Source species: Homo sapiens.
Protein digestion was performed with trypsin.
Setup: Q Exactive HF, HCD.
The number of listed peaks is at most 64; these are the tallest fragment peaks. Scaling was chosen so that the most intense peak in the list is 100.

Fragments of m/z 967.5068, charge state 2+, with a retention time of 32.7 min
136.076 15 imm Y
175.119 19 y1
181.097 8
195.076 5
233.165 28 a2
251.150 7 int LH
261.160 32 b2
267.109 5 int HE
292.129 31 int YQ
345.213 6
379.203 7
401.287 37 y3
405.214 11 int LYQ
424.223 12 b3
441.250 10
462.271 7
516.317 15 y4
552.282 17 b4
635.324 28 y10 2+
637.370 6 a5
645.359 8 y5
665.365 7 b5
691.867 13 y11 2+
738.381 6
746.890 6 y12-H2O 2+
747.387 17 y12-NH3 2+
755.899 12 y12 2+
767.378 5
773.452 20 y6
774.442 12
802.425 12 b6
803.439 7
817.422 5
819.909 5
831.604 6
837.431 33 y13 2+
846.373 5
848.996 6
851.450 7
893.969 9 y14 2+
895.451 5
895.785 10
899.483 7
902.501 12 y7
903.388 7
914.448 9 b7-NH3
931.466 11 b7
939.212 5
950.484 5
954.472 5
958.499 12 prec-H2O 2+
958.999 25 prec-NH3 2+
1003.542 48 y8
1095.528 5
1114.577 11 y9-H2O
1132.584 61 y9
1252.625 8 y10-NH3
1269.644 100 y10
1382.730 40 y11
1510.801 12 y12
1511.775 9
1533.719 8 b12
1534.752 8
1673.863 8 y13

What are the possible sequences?
FLYQLHETEKEDLIR
Chance of being right: 99%
Competing matches: none

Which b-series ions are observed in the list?
b2, b3, b4, b5, b6, b7 and b12.

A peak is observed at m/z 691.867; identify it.
The ion y11 2+ gives the peak at m/z 691.867; it corresponds to the last 11 residues (LHETEKEDLIR), charge 2+.

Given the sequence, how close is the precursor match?
Taking 967.5045 as the calculated m/z, the error equals +2.3 ppm.